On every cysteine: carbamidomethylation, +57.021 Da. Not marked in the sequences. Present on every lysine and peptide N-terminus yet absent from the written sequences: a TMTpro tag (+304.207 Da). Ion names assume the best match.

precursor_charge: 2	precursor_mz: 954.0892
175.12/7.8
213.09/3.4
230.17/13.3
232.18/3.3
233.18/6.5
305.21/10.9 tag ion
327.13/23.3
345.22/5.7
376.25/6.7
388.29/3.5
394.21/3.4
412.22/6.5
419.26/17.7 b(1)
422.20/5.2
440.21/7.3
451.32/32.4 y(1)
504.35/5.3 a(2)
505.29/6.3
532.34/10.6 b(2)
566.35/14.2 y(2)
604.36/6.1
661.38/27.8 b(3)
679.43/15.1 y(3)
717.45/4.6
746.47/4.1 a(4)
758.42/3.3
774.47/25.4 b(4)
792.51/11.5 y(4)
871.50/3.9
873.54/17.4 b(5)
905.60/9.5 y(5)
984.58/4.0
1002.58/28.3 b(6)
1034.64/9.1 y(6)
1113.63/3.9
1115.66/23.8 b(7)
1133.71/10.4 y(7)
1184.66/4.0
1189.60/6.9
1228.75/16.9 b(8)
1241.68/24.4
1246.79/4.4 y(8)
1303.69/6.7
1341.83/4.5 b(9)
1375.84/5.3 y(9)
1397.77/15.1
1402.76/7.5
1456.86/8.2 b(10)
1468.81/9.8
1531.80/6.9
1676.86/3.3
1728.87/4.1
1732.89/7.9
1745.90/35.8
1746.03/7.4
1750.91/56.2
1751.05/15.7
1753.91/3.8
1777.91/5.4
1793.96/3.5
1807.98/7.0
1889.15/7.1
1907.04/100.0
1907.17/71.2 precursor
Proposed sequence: NIEIVELLLDK
Confidence: confident, 99%
Modifications: only the fixed ones | Chemical formula: C75[13C]14H153N15[15N]4O25 | Theoretical neutral mass: 1906.1636 Da | Precursor mass error: +0.1 ppm | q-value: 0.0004 | Protein's organism: Python bivittatus | Measured neutral mass: 1906.164 Da | Residues the ladder does not order: none

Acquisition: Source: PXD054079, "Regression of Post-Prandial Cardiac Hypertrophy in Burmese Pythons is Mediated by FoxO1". Sample source (organism): Python bivittatus. The proteins underwent trypsin digestion. Data were collected on Q Exactive HF-X. Peaks come from MaxQuant's processed lists, in which most multiply charged fragments are given as 1+.